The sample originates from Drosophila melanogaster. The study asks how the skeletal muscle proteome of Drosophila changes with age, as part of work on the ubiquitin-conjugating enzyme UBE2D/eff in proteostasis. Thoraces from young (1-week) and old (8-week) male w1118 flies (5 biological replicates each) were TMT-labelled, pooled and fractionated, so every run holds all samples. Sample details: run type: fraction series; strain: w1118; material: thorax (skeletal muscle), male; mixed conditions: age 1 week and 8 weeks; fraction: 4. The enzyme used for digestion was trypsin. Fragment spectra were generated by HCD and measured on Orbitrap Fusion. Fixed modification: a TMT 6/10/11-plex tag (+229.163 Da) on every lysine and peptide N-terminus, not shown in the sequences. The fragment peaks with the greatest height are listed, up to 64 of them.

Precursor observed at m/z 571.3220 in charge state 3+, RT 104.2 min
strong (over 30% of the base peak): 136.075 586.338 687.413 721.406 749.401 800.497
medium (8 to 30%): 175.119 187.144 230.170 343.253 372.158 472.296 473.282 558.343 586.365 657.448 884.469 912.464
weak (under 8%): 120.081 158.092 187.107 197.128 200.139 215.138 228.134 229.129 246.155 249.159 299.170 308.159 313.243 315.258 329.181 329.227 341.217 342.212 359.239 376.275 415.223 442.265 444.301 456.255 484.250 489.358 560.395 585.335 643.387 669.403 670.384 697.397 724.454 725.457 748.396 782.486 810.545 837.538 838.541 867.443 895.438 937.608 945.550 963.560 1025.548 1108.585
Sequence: IENYYLTLNLAR (99%)
Molecular formula: C76[13C]4H127N18[15N]O22
Calculated mass: 1710.9508 Da
Precursor error: -3.8 ppm
Protein: Protein Obscurin (Obsc, A8DYP0)
Location: 1749-1760
Order taken from the database: none
Fragment assignments:
175.119  y_1
246.155  y_2
359.239  y_3
473.282  y_4
586.365  y_5
687.413  y_6
800.497  y_7
963.560  y_8
343.253  b_1
472.296  b_2
586.338  b_3
749.401  b_4
912.464  b_5
1025.548  b_6
158.092  y_1-NH3
229.129  y_2-NH3
342.212  y_3-NH3
456.255  y_4-NH3
669.403  y_6-H2O
670.384  y_6-NH3
782.486  y_7-H2O
945.550  y_8-H2O
895.438  b_5-NH3
1108.585  b_7-H2O
315.258  a_1
444.301  a_2
558.343  a_3
721.406  a_4
884.469  a_5
187.144  int LT-CO
197.128  int LT-H2O
200.139  int LN-CO
215.138  int LT
228.134  int LN
299.170  int NLA
329.181  int TLN
341.217  int LNL
442.265  int LTLN
136.075  Y immonium
230.170  cleaved tag